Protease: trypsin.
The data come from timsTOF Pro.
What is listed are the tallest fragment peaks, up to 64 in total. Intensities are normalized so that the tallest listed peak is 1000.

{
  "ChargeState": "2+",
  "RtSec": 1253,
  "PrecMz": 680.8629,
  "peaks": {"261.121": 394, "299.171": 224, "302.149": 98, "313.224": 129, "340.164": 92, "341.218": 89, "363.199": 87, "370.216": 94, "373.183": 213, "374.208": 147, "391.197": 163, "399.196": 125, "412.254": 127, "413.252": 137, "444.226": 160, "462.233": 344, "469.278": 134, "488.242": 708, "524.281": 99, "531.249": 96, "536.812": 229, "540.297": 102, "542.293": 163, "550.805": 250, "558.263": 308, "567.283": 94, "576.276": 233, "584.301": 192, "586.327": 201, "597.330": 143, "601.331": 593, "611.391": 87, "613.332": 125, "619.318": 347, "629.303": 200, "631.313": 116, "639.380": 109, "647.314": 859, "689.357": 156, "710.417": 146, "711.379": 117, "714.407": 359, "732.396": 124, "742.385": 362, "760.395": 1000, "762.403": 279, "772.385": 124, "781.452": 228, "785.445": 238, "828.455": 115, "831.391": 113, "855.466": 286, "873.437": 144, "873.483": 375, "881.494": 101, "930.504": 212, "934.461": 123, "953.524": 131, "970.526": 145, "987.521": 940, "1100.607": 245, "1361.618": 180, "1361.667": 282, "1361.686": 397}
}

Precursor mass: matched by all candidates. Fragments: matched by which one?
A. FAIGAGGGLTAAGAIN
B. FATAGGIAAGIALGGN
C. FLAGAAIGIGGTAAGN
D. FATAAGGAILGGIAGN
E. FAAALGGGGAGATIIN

Selected: D, FATAAGGAILGGIAGN.

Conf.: near certain, 99%
Interpreted peaks: 760.395 -> b9 | 987.521 -> b12 | 647.314 -> b8 | 488.242 -> y6 | 601.331 -> y7 | 261.121 -> y3 | 873.483 -> b10 | 742.385 -> b9-18 | 714.407 -> y8 | 619.318 -> a8 | 462.233 -> b5 | 558.263 -> b7-18 | 855.466 -> b10-18 | 1100.607 -> b13 | 785.445 -> y9 | 576.276 -> b7 | 299.171 -> GGAI internal | 373.183 -> b4-18 | 930.504 -> b11 | 629.303 -> b8-18 | 584.301 -> y7-17 | 391.197 -> b4 | 444.226 -> b5-18 | 374.208 -> y4 | 970.526 -> y12 | 302.149 -> b3-18 | 341.218 -> ILGG internal | 363.199 -> a4